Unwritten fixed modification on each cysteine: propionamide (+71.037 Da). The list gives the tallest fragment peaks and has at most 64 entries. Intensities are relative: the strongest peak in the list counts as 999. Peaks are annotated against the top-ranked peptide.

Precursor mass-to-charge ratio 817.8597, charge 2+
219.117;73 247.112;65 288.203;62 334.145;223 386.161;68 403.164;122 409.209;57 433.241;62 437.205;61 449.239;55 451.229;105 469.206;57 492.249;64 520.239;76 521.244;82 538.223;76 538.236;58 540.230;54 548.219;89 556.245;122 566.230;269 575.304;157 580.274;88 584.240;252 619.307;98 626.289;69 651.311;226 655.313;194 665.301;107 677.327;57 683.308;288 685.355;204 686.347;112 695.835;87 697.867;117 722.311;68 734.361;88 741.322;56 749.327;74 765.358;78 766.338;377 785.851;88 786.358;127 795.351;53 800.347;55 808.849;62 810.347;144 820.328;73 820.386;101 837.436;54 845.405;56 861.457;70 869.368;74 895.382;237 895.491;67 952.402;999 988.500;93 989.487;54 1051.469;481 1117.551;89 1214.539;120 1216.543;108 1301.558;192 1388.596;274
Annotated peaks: 451.23 -> y_3 | 580.27 -> y_4 | 651.31 -> y_5 | 766.34 -> y_6 | 895.38 -> y_7 | 952.40 -> y_8 | 1051.47 -> y_9 | 1214.54 -> y_10 | 1301.56 -> y_11 | 1388.60 -> y_12 | 247.11 -> b_2 | 334.15 -> b_3 | 584.24 -> b_5 | 683.31 -> b_6 | 869.37 -> b_8 | 403.16 -> b_4-18 | 520.24 -> b_5-64 | 566.23 -> b_5-18 | 619.31 -> b_6-64 | 665.30 -> b_6-18 | 219.12 -> a_2 | 556.25 -> a_5 | 655.31 -> a_6 | 785.85 -> p-64^2 | 808.85 -> p-18^2 | 437.21 -> internal VSSY | 786.36 -> p-64^2 M+1
ID: M(ox)VSSYVGEN(deam)AEFER (0.98)
Formula: C69H103N17O27S | Calculated mass: 1633.6930 Da | Share of listed intensity explained: 65% | Organism: Homo sapiens | Observed mass: 1633.705 Da | Residues whose order the peaks leave open: M1-V2, F12-R14

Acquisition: organism=Homo sapiens. Protein digestion was performed with trypsin. Measured on timsTOF Pro.